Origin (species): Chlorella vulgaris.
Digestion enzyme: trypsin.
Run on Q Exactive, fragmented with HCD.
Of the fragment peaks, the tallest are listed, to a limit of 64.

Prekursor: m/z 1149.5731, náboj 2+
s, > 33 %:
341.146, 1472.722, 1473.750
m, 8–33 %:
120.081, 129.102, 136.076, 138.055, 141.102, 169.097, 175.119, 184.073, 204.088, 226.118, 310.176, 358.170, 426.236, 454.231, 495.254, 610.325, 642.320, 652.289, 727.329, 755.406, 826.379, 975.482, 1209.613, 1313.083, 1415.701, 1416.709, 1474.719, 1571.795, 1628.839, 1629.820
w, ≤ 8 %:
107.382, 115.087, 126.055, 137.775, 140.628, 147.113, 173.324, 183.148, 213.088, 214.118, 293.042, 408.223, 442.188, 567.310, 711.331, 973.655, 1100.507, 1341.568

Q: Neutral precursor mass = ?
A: That works out to 2297.132 Da: (m/z − 1.00728) × 2.

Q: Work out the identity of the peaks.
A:
147.113  y1 +K
310.176  y2 +Y
495.254  y4 +GQ
642.320  y5 +F
755.406  y6 +L
975.482  y8 +GY
1415.701  y12
1472.722  y13 +G
1571.795  y14 +V
1628.839  y15 +G
442.188  b5
727.329  b8 +DIG
826.379  b9 +V
129.102  y1-H2O
652.289  b7-H2O
214.118  int(GVG)
226.118  int(PAG)
341.146  int(PAGD)
120.081  imm. F
136.076  imm. Y
1416.709  y12 isotope

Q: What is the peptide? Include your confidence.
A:
- DTPAGDIGVGPTEIGYLFGQYK - high

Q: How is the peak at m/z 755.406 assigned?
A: What appears at m/z 755.406 is y6, namely the last 6 residues (LFGQYK), charge 1+.